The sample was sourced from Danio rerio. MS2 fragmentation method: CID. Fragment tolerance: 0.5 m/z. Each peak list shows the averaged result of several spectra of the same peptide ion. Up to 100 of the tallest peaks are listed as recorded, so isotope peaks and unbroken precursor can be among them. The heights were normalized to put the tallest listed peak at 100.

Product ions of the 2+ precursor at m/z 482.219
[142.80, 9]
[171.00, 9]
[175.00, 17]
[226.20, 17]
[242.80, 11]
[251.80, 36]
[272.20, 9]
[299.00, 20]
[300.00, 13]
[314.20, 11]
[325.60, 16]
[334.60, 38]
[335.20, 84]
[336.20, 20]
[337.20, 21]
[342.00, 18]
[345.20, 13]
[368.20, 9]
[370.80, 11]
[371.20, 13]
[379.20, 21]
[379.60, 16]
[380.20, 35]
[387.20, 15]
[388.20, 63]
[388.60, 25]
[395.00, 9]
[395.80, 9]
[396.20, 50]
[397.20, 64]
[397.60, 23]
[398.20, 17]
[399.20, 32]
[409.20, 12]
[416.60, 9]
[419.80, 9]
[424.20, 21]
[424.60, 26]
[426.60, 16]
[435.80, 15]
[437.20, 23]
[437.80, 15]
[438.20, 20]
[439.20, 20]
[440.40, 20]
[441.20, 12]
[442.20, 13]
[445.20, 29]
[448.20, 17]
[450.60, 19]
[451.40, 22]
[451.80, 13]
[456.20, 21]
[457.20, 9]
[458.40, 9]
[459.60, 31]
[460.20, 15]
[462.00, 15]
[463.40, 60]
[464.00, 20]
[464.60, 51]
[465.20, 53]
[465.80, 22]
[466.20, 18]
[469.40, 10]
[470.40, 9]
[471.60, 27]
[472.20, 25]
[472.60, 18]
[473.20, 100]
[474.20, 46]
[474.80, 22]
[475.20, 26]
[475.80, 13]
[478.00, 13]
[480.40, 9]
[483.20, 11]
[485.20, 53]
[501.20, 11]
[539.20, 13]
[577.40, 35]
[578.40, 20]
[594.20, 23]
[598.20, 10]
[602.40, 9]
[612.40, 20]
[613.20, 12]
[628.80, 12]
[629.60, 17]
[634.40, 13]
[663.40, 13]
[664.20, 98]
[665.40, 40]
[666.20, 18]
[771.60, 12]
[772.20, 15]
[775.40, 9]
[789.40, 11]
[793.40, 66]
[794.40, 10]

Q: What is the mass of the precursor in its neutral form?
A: Taking the proton mass 1.00728 off the m/z and then multiplying by 2 gives 962.423 Da.

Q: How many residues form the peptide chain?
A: Peptide length = 8 residues.

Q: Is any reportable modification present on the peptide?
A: Yep: carbamidomethylation on C7.

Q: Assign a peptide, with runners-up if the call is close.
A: GLESNQC[Carbamidomethyl]R - firm, 99%

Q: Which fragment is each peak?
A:
mz,ion
335.20,y2+
463.40,y3+
577.40,y4+
664.20,y5+
793.40,y6+
397.20,y6++
387.20,b4+
501.20,b5+
789.40,b7+
272.20,a3+
473.20,prec-H2O++
794.40,y6+ isotope

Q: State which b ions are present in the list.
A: b4, b5 and b7.

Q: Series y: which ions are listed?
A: y2, y3, y4, y5 and y6.

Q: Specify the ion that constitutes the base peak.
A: m/z 473.20, ion prec-H2O++, the whole peptide after loss of water.

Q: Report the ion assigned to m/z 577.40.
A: m/z 577.40 = y4+; the last 4 residues (NQCR), charge 1+.